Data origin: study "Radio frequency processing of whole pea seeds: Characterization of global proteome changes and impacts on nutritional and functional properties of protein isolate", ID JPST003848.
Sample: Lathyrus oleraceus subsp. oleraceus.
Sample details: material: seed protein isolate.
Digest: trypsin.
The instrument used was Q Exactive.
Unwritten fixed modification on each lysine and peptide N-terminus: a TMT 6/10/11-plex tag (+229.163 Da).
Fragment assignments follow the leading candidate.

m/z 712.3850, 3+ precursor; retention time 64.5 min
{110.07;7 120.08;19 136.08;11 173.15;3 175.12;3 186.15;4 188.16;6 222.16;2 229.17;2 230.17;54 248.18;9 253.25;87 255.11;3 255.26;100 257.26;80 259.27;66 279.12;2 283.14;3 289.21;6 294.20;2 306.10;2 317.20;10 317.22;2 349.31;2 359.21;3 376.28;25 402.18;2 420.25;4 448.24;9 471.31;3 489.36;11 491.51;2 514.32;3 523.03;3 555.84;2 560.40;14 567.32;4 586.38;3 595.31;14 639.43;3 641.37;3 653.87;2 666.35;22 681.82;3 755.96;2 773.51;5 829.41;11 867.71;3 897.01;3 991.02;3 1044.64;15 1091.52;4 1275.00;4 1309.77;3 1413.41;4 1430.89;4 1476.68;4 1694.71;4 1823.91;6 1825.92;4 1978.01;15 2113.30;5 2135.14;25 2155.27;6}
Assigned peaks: y1 +K (376.28) | y2 +L (489.36) | y3 +A (560.40) | y5 +NV (773.51) | y7 +RD (1044.64) | y9++ +FD (653.87) | b3 +AMY (595.31) | b4 +A (666.35) | b5 +Y (829.41) | b9++ (681.82) | b10 +N (1476.68) | a3 (567.32) | p (2135.14) | immonium F (120.08) | immonium Y (136.08) | intact tag (230.17)
Potential peptides: {"AMYAYFDRDNVALK": 0.99}
Mods: only the fixed ones; Chemical formula: C92[13C]8H153N21[15N]2O26S; Precursor error: +2.1 ppm; Intensity explained: 32%; Cleavages seen: 9 of 13; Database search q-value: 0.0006; Neutral mass: 2134.133 Da; Specificity: one end was not made by the enzyme; Residues whose order the peaks leave open: A1-Y3, F6-D7, R8-D9